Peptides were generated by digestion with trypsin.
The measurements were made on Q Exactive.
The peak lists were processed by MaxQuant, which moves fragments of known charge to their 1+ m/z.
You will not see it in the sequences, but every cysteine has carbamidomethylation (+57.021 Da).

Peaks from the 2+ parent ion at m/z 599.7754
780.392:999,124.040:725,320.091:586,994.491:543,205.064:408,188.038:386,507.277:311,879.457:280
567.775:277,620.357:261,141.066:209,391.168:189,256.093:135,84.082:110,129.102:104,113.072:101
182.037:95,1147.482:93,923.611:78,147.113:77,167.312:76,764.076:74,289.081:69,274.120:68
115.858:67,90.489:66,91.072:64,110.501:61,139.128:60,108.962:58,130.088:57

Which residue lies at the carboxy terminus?
Lysine [K].

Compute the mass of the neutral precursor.
With 1.00728 as the proton mass, (m/z − 1.00728) × 2 = 1197.536 Da.

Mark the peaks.
84.082 -> immonium K-17, 129.102 -> y1-18, 130.088 -> y1-17, 141.066 -> b2-64, 147.113 -> y1, 205.064 -> b2, 256.093 -> b3-64, 274.120 -> int. CI, 320.091 -> b3, 507.277 -> y5, 567.775 -> parent-64^2+, 620.357 -> y6, 780.392 -> y7, 879.457 -> y8, 994.491 -> y9

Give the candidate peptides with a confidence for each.
GM(ox)DVCISTTAK
How sure: confident